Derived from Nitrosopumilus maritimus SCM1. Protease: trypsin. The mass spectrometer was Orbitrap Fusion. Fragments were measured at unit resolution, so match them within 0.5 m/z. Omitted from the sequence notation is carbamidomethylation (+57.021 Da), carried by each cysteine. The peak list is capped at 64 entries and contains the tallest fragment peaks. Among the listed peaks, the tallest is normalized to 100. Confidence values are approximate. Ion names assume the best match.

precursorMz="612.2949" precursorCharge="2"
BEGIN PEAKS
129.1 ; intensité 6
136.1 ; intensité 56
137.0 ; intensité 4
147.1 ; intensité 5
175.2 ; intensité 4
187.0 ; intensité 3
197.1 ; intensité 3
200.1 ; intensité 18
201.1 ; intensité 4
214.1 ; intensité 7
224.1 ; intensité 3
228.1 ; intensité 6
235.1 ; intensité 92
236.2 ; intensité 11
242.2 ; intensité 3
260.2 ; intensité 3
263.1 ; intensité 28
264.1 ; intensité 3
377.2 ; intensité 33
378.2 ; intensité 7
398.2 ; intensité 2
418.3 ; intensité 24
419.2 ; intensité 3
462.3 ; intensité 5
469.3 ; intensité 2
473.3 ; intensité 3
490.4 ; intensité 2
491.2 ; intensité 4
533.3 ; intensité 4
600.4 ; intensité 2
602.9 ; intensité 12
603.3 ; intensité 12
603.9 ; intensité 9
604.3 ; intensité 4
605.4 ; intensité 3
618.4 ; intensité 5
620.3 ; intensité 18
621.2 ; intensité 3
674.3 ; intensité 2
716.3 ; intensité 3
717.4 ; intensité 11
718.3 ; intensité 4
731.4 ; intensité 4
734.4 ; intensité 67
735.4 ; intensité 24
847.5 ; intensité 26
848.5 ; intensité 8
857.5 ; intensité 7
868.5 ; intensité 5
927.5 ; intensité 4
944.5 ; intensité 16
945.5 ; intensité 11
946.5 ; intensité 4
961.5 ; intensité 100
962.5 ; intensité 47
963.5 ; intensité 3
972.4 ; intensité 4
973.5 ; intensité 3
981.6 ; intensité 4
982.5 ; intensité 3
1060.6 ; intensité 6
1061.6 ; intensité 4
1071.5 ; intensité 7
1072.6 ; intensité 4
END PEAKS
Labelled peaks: 961.5 = y8, 235.1 = a2, 734.4 = y6, 962.5 = y8 isotope, 377.2 = b3, 263.1 = b2, 847.5 = y7, 735.4 = y6 isotope, 418.3 = y3, 620.3 = y5, 944.5 = y8-NH3, 945.5 = y8-NH3 isotope, 717.4 = y6-NH3, 848.5 = y7 isotope, 378.2 = b3 isotope, 1060.6 = y9, 462.3 = a4, 533.3 = y4, 1061.6 = y9 isotope, 718.3 = y6-NH3 isotope, 175.2 = y1, 621.2 = y5 isotope, 473.3 = b4-NH3, 419.2 = y3 isotope, 716.3 = y6-H2O, 674.3 = b6-NH3, 490.4 = b4
Potential peptides: {"YVNINSDGWR": 0.99}
Monoisotopic mass: 1222.5731 Da; Error: +1.8 ppm; Bond coverage: 8 of 9; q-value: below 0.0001; Protein's organism: Nitrosopumilus maritimus; Measured neutral mass: 1222.575 Da